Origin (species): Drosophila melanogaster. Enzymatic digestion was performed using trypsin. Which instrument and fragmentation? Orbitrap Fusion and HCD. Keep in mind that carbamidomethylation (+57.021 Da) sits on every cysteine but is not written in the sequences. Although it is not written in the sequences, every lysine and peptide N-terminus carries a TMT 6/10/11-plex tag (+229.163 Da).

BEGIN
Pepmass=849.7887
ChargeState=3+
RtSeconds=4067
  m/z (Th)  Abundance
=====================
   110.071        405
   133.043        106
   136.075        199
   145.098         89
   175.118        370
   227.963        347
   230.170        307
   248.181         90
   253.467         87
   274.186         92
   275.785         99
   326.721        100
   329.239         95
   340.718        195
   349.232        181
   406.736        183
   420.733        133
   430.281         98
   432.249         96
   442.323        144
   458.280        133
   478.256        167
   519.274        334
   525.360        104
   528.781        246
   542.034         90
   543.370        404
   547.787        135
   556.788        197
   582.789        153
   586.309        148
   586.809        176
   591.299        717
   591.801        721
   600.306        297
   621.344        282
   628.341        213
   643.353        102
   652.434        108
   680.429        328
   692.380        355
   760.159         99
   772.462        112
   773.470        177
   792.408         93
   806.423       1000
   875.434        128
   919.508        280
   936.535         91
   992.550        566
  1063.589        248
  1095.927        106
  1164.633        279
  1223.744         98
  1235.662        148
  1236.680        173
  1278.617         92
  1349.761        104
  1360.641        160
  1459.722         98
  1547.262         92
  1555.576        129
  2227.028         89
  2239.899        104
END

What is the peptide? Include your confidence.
{"VLTHCNTGSLATAGYGTALGVVR": 0.90, "VLTHCNTGSLATAGYGTLAGVVR": 0.05}

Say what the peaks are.
* 591.801 = b9-H2O++ M+1
* 591.299 = b9-H2O++
* 992.550 = y10
* 110.071 = immonium H
* 543.370 = b3
* 175.118 = y1
* 519.274 = b7-H2O++
* 680.429 = b4
* 230.170 = tag ion
* 600.306 = b9++
* 1164.633 = y12
* 1063.589 = y11
* 136.075 = immonium Y
* 556.788 = b8++
* 340.718 = b4++
* 1235.662 = y13
* 442.323 = b2
* 547.787 = b8-H2O++
* 420.733 = b5++
* 772.462 = y8
* 652.434 = a4
* 133.043 = immonium C(cam)
* 525.360 = b3-H2O
* 430.281 = y4
* 329.239 = b1
* 274.186 = y2

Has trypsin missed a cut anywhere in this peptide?
Missed cleavages: none.

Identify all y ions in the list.
y1, y2, y4, y8, y10, y11, y12 and y13.

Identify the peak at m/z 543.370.
Ion: b3. m/z: 543.370. Corresponds to the first 3 residues (VLT), charge 1+.